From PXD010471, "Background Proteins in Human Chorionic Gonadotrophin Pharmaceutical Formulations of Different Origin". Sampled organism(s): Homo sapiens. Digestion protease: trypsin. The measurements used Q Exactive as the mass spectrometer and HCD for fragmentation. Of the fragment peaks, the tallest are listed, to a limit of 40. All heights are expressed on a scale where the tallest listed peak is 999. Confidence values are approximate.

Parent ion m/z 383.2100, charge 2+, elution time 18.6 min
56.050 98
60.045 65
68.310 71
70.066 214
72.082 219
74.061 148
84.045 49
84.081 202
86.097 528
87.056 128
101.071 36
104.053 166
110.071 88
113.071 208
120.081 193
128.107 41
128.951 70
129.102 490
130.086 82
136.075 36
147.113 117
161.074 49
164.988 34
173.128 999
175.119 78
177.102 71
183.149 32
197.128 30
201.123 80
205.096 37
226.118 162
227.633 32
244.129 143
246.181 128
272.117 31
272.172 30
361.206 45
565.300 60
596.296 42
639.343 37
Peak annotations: no assignments
Leading candidate: unidentified
Neutral mass: 764.405 Da